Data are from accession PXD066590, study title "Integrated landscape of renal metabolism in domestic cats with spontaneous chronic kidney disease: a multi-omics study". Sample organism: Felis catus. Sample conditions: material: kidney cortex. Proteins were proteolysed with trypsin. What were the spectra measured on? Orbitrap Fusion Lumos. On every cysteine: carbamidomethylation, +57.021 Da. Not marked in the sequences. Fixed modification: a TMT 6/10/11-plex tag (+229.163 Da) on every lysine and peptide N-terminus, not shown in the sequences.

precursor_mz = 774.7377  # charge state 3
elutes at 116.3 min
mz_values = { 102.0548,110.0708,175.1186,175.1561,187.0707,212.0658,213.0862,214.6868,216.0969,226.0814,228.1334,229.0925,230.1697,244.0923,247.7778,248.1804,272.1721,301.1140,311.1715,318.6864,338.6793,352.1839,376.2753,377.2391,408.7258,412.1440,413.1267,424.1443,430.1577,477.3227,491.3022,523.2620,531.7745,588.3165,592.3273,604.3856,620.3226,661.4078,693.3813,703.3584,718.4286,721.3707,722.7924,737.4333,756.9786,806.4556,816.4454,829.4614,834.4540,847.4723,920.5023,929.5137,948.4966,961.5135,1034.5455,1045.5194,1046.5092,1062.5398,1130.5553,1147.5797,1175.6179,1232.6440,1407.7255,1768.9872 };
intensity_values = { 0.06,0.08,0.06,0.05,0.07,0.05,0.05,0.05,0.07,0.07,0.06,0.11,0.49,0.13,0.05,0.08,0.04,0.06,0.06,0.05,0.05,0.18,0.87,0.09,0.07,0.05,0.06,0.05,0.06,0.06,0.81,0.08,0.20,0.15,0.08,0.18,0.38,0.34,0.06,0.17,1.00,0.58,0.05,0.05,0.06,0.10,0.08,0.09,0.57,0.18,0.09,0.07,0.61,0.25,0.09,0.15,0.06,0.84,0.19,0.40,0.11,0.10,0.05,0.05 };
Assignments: 376.28 [y(1) +K], 491.30 [y(2) +D], 604.39 [y(3) +I], 661.41 [y(4) +G], 718.43 [y(5) +G], 847.47 [y(6) +E], 961.51 [y(7) +N], 1147.58 [y(9) +GE], 377.24 [b(1) +F], 620.32 [b(3) +NE], 721.37 [b(4) +T], 834.45 [b(5) +L], 948.50 [b(6) +N], 1062.54 [b(7) +N], 1175.62 [b(8) +I], 1232.64 [b(9) +G], 829.46 [y(6)-H2O], 1130.56 [y(9)-NH3], 703.36 [b(4)-H2O], 816.45 [b(5)-H2O], 1045.52 [b(7)-NH3], 592.33 [a(3)], 806.46 [a(5)], 920.50 [a(6)], 1034.55 [a(7)], 187.07 [internal-GE], 216.10 [internal-NE-CO], 226.08 [internal-NE-H2O], 228.13 [internal-LN], 229.09 [internal-NN], 244.09 [internal-NE], 301.11 [internal-GEN], 430.16 [internal-GENE], 102.05 [imm(E)], 230.17 [cleaved tag]
Best hit: FNETLNNIGENEGGIDK, probability 0.99
Modified residues: only the fixed ones
Precursor error: +0.3 ppm
Intensity explained: 83%
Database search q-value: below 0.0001
Protein: 1,4-alpha-glucan-branching enzyme (GBE1, Q6T308)
Species: Felis catus
Neutral mass: 2321.191 Da
Order taken from the database: N2-E3